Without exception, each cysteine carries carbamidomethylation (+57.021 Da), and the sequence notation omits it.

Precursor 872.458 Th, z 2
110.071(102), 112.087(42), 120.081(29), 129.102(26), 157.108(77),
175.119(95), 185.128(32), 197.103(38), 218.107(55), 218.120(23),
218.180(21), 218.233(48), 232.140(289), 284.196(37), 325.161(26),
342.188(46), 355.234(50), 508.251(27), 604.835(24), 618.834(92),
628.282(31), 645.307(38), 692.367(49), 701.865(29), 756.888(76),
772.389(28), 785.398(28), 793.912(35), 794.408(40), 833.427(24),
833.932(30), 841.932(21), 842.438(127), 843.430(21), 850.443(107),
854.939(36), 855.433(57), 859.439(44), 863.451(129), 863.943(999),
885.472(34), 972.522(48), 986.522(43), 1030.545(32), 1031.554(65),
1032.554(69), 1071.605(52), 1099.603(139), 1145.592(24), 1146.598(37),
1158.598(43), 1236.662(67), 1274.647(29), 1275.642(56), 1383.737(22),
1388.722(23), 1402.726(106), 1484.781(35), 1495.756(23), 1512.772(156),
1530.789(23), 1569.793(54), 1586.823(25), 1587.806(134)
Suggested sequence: RGQPFWLTLHFEGR (almost certain)
Mods: none
Calculated mass: 1742.9005 Da
Intensity explained: 75%
Cleavages seen: 12 of 13
From protein: Protein-glutamine gamma-glutamyltransferase 2 (TGM2, P21980)
Position in protein: 35-48
Peak assignments: 175.119 (y1), 232.140 (y2), 508.251 (y4), 645.307 (y5), 859.439 (y7), 972.522 (y8), 1158.598 (y9), 1402.726 (y11), 701.865 (y11(2+)), 1530.789 (y12), 1587.806 (y13), 794.408 (y13(2+)), 342.188 (b3), 772.389 (b6), 885.472 (b7), 986.522 (b8), 1099.603 (b9), 1236.662 (b10), 618.834 (b10(2+)), 1383.737 (b11), 692.367 (b11(2+)), 1512.772 (b12), 756.888 (b12(2+)), 1569.793 (b13), 785.398 (b13(2+)), 157.108 (y1-H2O), 628.282 (y5-NH3), 197.103 (b2-NH3), 325.161 (b3-NH3), 1495.756 (b12-NH3), 1071.605 (a9), 1484.781 (a12), 863.451 (parent-H2O(2+)), 863.943 (parent-NH3(2+)), 110.071 (immonium H), 112.087 (immonium R-NH3), 120.081 (immonium F)

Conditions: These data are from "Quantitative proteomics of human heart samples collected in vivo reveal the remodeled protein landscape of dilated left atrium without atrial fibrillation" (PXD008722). Sample source (organism): Homo sapiens. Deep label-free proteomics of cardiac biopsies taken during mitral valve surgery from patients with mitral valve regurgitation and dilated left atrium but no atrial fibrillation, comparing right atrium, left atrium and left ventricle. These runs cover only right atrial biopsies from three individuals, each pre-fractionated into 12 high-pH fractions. Conditions of this sample: material: right atrium biopsy; clinical group: mitral valve regurgitation; fraction: 6. The protease here was trypsin. Peptides were fragmented with HCD and the spectra were recorded on Q Exactive.